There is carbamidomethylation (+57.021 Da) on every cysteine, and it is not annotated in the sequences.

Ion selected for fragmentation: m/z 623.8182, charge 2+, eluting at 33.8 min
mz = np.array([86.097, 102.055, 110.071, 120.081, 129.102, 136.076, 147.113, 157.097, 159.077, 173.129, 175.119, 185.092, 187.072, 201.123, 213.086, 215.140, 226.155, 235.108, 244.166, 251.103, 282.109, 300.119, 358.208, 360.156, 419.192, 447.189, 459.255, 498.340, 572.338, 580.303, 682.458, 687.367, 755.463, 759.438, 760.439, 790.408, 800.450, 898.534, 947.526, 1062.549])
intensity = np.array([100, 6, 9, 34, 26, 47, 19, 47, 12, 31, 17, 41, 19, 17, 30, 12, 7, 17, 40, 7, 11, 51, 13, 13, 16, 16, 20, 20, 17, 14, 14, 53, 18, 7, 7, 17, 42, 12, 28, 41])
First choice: SPDFLDITNPK (0.99)
Mods: none
Chemical formula: C56H87N13O19
Theoretical neutral mass: 1245.6241 Da
Mass error: -1.8 ppm
Backbone bonds with an ion: 10 of 10
Species: Homo sapiens
Interpreted peaks: y1 147.11, y2 244.17, y3 358.21, y4 459.26, y5 572.34, y6 687.37, y7 800.45, y8 947.53, y9 1062.55, y10^2 580.30, b2 185.09, b3 300.12, b4 447.19, y1-H2O 129.10, y2-H2O 226.16, b3-H2O 282.11, a2 157.10, a4 419.19, int. PD 213.09, int. IT 215.14, int. PDF 360.16, L/I immonium 86.10, F immonium 120.08

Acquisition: The biological material was derived from Homo sapiens. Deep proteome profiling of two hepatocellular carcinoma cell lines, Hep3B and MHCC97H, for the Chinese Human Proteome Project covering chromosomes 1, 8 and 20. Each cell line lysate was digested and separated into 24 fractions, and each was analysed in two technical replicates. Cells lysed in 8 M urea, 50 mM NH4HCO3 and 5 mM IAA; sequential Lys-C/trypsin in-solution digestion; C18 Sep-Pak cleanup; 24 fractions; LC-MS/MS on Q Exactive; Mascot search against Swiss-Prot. The sample: run type: fraction series; strain: Hep3B; material: cells; health: hepatocellular carcinoma; method: Q Exactive, data-dependent LC-MS/MS; fraction: fraction 4. Ions fragmented via HCD.